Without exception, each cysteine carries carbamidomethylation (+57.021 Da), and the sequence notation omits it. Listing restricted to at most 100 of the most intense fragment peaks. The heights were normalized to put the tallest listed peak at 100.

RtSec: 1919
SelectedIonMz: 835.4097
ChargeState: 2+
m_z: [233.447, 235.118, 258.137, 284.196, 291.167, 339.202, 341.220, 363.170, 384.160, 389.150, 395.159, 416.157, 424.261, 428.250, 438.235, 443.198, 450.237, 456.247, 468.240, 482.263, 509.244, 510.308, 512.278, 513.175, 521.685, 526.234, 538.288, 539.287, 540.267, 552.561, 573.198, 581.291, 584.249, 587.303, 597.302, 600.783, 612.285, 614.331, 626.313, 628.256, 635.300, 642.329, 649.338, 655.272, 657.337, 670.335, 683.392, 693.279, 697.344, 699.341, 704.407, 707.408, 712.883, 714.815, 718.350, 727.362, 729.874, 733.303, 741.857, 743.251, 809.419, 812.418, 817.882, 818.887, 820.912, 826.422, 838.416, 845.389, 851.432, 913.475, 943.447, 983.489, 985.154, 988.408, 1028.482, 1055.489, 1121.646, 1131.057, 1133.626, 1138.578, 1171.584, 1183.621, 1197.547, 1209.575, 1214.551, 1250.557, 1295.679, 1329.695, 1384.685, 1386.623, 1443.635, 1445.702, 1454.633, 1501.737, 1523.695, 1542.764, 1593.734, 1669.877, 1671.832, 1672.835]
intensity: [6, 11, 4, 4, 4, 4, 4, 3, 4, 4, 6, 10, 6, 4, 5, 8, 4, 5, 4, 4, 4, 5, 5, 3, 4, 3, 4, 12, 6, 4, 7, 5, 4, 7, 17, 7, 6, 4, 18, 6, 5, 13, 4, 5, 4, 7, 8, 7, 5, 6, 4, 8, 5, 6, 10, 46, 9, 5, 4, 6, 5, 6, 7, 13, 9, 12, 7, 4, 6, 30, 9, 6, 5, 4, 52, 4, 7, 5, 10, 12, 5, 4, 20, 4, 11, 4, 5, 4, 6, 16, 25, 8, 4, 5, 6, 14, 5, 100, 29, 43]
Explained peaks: no assignments
Peptide call: unknown
Measured neutral mass: 1668.805 Da

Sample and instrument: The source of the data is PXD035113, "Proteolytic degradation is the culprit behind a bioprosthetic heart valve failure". The sample analysed here came from Homo sapiens. The study asks which factors drive structural valve deterioration of bioprosthetic heart valves fixed with ethylene glycol diglycidyl ether (EGDE) instead of glutaraldehyde. Proteomes of EGDE-treated bioprosthetic valves explanted because of structural valve deterioration were compared with native aortic valves excised for calcific aortic valve disease. The digest was prepared with trypsin. The instrument used was maXis.